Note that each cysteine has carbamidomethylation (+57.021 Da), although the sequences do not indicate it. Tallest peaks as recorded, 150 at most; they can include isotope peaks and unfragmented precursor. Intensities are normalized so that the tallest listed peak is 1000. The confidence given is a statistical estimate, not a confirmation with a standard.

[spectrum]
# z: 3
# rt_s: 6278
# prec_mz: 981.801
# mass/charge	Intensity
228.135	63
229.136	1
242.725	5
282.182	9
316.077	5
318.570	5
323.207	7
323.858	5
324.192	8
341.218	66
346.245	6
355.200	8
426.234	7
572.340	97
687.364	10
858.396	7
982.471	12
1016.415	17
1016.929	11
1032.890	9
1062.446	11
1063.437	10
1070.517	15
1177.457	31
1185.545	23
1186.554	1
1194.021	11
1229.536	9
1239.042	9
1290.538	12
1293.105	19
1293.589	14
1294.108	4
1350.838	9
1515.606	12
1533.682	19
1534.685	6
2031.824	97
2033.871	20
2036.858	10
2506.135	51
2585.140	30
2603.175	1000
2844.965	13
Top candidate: NLIPPTMWGYNDDIKDYGYDPEKAK (90%)
Modifications: none | Chemical formula: C134H195N31O42S | Explained intensity: 77% | Backbone bonds with an ion: 8 of 24 | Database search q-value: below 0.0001 | Residues whose order the peaks leave open: N1-L2, P5-K15, Y17-Y19, P21-E22, K23-K25
Annotation: b2 (228.14), b2 isotope (229.14), b3-H2O (323.21), b3-NH3 (324.19), b3 (341.22), y3 (346.25), int PEK (355.20), int PEKA (426.23), y5 (572.34), y6 (687.36), y9 (1070.52), y10 (1185.55), y10 isotope (1186.55), y22-NH3^2 (1293.59), y21 (2506.14), y22 (2603.18)

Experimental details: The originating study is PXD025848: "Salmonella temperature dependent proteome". Sample: Salmonella enterica subsp. enterica serovar Typhimurium str. 14028S. Experimental condition: strain: 14028s (NCTC 12023); genotype: wild type; material: whole cell lysate; treatment: growth temperature 20 °C; medium: LB medium. Digestion of the proteins employed trypsin. Which instrument? Q Exactive.